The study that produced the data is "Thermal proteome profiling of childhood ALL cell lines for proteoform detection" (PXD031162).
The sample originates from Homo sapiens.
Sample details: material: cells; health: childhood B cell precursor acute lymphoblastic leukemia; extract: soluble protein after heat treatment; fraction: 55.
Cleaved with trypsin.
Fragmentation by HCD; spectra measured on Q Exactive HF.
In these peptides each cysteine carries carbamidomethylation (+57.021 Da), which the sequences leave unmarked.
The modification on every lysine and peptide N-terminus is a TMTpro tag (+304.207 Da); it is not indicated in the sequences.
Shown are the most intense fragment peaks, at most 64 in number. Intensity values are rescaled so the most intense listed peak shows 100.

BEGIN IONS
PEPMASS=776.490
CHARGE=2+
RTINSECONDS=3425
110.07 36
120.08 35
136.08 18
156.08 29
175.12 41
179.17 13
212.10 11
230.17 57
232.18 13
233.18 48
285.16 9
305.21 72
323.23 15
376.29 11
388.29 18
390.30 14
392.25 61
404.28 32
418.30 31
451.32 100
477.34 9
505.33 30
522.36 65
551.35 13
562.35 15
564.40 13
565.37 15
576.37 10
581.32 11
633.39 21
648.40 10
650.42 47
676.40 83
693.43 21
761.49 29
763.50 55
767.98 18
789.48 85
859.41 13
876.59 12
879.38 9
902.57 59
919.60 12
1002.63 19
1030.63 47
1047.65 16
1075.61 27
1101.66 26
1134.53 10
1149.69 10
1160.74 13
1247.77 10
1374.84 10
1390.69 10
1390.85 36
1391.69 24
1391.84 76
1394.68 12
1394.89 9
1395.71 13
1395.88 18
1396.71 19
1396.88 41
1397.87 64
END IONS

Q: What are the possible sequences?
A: SLGNILQAK, probability 99%

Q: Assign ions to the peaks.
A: 285.16 internal-LGN; 305.21 cleaved tag; 392.25 b1; 451.32 y1; 477.34 a2; 505.33 b2; 522.36 y2; 562.35 b3; 633.39 y3-NH3; 648.40 a4; 650.42 y3; 676.40 b4; 761.49 a5; 763.50 y4; 767.98 parent-NH3(2+); 789.48 b5; 876.59 y5; 902.57 b6; 1002.63 a7; 1030.63 b7; 1047.65 y7; 1101.66 b8; 1160.74 y8